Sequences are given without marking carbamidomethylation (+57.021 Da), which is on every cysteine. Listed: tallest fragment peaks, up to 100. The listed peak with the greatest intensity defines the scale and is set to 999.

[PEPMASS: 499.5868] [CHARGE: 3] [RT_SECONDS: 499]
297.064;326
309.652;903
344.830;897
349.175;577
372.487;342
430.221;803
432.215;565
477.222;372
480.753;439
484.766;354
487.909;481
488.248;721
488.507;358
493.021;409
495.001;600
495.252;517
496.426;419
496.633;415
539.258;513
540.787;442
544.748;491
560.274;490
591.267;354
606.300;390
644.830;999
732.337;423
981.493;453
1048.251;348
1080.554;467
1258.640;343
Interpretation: AHHAVGNLHQAADR
Confidence: very likely
Mods: none
Elemental formula: C62H97N25O19
Error: -0.5 ppm
Bonds covered: 6 of 13
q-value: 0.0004
Protein: MJ0042 family finger-like domain/tetratricopeptide repeat protein (MXAN_1942, Q1DAZ3)
Location: 1029-1042
Residues whose order the peaks leave open: A1-H2, H3-A4, G6-L8, A11-R14
Peak assignments:
| m/z | ion |
|---|---|
| 349.175 | y6^2 |
| 430.221 | y12^3 |
| 432.215 | y4 |
| 540.787 | y10^2 |
| 560.274 | y5 |
| 644.830 | y12^2 |
| 981.493 | y9 |
| 1080.554 | y10 |

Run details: Organism: Myxococcus xanthus DK 1622. Recorded for this sample: strain: DK1622 background; material: cells. Digested with trypsin. The spectra come from Orbitrap Exploris 480, and fragmentation was by HCD.